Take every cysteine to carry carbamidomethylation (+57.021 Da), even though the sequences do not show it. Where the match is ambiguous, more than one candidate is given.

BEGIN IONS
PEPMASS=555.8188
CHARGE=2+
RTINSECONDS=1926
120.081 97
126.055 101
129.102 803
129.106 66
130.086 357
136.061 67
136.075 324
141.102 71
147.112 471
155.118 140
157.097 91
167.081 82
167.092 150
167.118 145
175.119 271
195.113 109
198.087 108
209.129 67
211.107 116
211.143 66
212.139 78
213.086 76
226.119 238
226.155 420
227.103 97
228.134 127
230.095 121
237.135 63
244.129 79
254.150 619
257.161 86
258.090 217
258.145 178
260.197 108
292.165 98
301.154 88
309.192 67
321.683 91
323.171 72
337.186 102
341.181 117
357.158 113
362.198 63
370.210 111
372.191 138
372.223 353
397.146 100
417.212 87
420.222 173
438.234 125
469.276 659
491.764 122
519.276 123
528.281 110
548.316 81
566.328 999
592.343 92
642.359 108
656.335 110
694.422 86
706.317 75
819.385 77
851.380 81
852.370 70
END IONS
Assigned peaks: y1-H2O = 129.102, y1-NH3 = 130.086, imm Y = 136.075, y1 = 147.112, int PP-CO = 167.118, int PP = 195.113, int PQ = 226.119, a2 = 226.155, b2 = 254.150, y2-H2O = 257.161, y2-NH3 = 258.145, int YK = 292.165, b5²⁺ = 321.683, int PPQ = 323.171, b6²⁺ = 370.210, y3 = 372.223, b3 = 417.212, int PPPQ = 420.222, y4 = 469.276, b4-NH3 = 528.281, y5 = 566.328, b5 = 642.359, y6 = 694.422
Call: (+26)-LNYKPPPQK, 85%; alternatively none of these, 15%
PTMs: an acetaldehyde adduct on the N-terminus | Monoisotopic mass: 1109.6233 Da | Bonds covered: 6 of 8 | From protein: Rho GDP-dissociation inhibitor 2 (ARHGDIB, P52566) | Protein's organism: Homo sapiens | Precursor neutral mass: 1109.623 Da

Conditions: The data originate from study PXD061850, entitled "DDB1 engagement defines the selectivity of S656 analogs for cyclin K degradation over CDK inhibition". Sampled organism(s): Homo sapiens. Sample details: strain: OCI-AML5; material: cells. Digest: trypsin. The measurements used Q Exactive HF as the mass spectrometer and HCD for fragmentation.